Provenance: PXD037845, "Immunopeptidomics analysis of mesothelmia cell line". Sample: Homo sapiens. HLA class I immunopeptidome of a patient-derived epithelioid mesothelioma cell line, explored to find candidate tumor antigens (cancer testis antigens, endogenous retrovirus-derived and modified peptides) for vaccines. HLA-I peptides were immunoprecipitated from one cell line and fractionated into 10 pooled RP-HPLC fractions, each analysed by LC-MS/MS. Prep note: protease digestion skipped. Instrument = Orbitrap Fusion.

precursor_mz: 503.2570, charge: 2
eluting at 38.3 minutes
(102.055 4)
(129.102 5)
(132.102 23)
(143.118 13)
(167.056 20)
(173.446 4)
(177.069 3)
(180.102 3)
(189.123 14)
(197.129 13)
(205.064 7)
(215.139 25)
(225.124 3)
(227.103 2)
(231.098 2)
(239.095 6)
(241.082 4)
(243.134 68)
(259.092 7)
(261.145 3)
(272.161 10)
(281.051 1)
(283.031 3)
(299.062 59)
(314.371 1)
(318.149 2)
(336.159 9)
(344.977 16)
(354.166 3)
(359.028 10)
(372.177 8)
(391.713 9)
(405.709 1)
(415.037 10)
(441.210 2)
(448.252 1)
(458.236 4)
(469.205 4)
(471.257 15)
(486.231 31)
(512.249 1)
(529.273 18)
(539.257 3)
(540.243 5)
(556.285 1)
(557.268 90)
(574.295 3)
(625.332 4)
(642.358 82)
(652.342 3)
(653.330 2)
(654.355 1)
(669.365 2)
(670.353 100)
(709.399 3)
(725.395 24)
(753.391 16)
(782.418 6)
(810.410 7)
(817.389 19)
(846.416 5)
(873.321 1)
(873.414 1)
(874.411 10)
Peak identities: {"102.055": "imm E", "132.102": "y1", "189.123": "y2", "272.161": "y3-CH4SO", "318.149": "y3-H2O", "336.159": "y3", "458.236": "a4", "469.205": "b4-NH3", "471.257": "precursor-CH4SO^2+", "486.231": "b4", "529.273": "a5", "539.257": "b5-H2O", "540.243": "b5-NH3", "557.268": "b5", "642.358": "a6", "652.342": "b6-H2O", "653.330": "b6-NH3", "670.353": "b6", "753.391": "b7-CH4SO", "810.410": "b8-CH4SO", "817.389": "b7", "846.416": "a8", "874.411": "b8"}
What it could be:
  REAEAIM[Oxidation]GL [99%]
Chemical formula: C41H72N12O15S; Calculated mass: 1004.4961 Da; Error: +3.3 ppm; Explained intensity: 57%; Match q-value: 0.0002; Neutral mass: 1004.499 Da; Order not shown by the fragments: R1-E4